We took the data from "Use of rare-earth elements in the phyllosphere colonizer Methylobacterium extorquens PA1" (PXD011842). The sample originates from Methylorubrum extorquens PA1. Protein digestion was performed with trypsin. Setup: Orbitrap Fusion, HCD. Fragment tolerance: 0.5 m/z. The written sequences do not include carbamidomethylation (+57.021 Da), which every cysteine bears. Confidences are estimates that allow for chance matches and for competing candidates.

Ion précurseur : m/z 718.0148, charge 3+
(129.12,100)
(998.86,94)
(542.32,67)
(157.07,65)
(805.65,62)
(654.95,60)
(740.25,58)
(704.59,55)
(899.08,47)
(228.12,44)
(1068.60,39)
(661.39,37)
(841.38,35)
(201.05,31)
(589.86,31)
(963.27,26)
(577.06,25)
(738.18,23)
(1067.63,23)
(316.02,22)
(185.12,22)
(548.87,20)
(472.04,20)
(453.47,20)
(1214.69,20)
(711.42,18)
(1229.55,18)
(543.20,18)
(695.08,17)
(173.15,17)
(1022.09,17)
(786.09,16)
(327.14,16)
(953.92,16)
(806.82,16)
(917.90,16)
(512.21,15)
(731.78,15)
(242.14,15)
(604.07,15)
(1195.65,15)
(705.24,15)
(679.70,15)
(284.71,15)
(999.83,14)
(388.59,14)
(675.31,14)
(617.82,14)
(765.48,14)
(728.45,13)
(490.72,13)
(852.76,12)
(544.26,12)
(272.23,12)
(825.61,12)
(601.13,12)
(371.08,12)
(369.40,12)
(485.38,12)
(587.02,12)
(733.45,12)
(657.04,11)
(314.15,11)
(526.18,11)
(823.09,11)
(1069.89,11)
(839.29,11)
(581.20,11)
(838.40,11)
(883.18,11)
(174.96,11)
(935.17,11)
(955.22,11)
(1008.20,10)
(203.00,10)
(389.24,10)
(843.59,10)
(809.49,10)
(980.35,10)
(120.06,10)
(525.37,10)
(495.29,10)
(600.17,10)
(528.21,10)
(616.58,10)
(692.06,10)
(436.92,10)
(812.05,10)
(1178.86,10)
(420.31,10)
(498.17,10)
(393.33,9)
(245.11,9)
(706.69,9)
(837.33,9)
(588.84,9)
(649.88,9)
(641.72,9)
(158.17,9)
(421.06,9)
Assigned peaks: a1 at 129.12 | b1 at 157.07 | b2 at 228.12 | y5 at 542.32 | b11++ at 587.02 | y11++ at 654.95 | y12++ at 704.59 | y6 at 728.45 | y13++ at 740.25 | y14++ at 805.65 | y15++ at 841.38 | b16++ at 883.18 | y8 or b18-H2O++ at 980.35 | y18++ at 998.86
Likeliest peptide: (carb)-IAEDAMAVLQSHDWPGNVR (0.85)
PTMs: carbamylation on the N-terminus | Matched intensity: 35% | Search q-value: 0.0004 | Residues whose order the peaks leave open: E3-D4, L9-S11, H12-D13, P15-G16, N17-R19